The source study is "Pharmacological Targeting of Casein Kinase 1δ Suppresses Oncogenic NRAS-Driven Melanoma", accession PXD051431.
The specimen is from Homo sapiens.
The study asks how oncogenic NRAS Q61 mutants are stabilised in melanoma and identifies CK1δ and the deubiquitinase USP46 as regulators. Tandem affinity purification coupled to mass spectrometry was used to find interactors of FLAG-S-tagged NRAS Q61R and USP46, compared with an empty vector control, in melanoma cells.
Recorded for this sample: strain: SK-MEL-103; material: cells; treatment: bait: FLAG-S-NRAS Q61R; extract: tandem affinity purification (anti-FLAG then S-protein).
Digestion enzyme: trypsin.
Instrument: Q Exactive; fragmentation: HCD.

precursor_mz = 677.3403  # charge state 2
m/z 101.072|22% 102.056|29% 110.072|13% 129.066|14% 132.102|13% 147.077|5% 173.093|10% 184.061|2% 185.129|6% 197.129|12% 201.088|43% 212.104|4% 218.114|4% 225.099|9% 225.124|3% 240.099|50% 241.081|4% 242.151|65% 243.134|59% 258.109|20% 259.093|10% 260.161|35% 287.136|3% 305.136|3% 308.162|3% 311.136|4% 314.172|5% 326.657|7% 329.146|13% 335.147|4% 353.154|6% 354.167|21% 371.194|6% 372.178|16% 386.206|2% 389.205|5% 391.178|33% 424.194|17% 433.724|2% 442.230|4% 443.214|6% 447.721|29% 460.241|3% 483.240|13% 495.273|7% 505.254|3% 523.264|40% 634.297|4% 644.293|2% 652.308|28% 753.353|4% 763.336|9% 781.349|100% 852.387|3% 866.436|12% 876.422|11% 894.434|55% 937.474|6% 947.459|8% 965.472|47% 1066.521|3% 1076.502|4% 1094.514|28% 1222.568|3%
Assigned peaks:
  132.10 y1 +L
  260.16 y2 +Q
  389.21 y3 +E
  460.24 y4 +A
  225.10 b2 +HS
  353.15 b3 +Q
  424.19 b4 +A
  523.26 b5 +V
  652.31 b6 +E
  326.66 b6^2
  781.35 b7 +E
  391.18 b7^2
  894.43 b8 +L
  447.72 b8^2
  965.47 b9 +A
  483.24 b9^2
  1094.51 b10 +E
  1222.57 b11 +Q
  242.15 y2-H2O
  243.13 y2-NH3
  371.19 y3-H2O
  372.18 y3-NH3
  442.23 y4-H2O
  443.21 y4-NH3
  335.15 b3-H2O
  505.25 b5-H2O
  634.30 b6-H2O
  763.34 b7-H2O
  876.42 b8-H2O
  947.46 b9-H2O
  1076.50 b10-H2O
  495.27 a5
  753.35 a7
  866.44 a8
  937.47 a9
  1066.52 a10
  173.09 int AE-CO
  185.13 int LA
  201.09 int AE
  240.10 int EQ-H2O
  241.08 int EE-H2O
  258.11 int EQ
  259.09 int EE
  287.14 int SQA
  311.14 int AEQ-H2O
  314.17 int ELA
  329.15 int AEQ
  386.21 int SQAV
  101.07 Imm-Q
  102.06 Imm-E
  110.07 Imm-H
Putative IDs:
1. HSQAVEELAEQL [very high]
Modified residues: none | Molecular formula: C57H92N16O22 | Precursor error: +6.5 ppm | Matched intensity: 92% | Cleavages seen: 10 of 11 | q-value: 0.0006 | From protein: Myosin-9 (MYH9, P35579) | Position in protein: 1194-1205 | Taxon: Homo sapiens | Specificity: one end was not made by the enzyme | Order taken from the database: H1-S2